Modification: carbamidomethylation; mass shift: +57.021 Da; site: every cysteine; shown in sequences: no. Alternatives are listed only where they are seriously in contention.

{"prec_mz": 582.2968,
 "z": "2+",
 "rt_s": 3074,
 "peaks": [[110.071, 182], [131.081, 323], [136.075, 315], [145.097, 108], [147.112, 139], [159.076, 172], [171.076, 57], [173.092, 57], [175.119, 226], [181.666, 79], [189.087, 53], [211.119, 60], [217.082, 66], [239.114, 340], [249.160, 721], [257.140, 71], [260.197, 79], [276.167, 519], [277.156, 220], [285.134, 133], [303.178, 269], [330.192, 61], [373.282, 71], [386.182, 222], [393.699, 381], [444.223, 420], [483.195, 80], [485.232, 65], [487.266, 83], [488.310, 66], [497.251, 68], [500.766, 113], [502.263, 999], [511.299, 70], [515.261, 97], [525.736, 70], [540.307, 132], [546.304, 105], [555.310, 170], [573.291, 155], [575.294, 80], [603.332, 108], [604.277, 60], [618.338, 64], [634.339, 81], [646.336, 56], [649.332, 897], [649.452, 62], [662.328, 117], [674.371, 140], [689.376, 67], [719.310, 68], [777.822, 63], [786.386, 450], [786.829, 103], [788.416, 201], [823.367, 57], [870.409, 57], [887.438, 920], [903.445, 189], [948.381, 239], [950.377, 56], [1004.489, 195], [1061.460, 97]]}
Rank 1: YITHFPETR
Estimated confidence: 0.99
Molecular formula: C54H78N14O15; Calculated mass: 1162.5771 Da; Bonds covered: 7 of 8; Species: Mycobacterium tuberculosis; Observed mass: 1162.579 Da; Stretches of unproven order: P6-E7
Peak labels: y4 at 502.26, y7 at 887.44, y5 at 649.33, a2 at 249.16, y2 at 276.17, y6 at 786.39, y7^2+ at 444.22, y6^2+ at 393.70, int TH at 239.11, Y immonium at 136.08, y1 at 175.12, int THF at 386.18, b2 at 277.16, H immonium at 110.07, precursor-H2O^2+ at 573.29, int HF at 285.13, b5 at 662.33, y8^2+ at 500.77, b4 at 515.26, a4 at 487.27, a5 at 634.34, int HF-CO at 257.14, b4-H2O at 497.25, y4-NH3 at 485.23, int TH-CO at 211.12, b7-H2O at 870.41
Likely co-fragmented peptide: SATDNADDLIK, charge 2, m/z 581.78; its peaks: y1 at 147.11, b2 at 159.08, y2 at 260.20, y3 at 373.28, y4 at 488.31, y5 at 603.33, y6 at 674.37, y7 at 788.42, y8 at 903.45, y9 at 1004.49

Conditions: Sample source (organism): Mycobacterium tuberculosis H37Rv. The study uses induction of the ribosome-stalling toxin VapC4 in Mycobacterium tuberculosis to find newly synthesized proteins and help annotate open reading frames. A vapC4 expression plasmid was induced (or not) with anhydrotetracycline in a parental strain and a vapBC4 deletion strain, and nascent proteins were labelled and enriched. Enzyme used for proteolysis: trypsin. Acquired on Orbitrap Eclipse.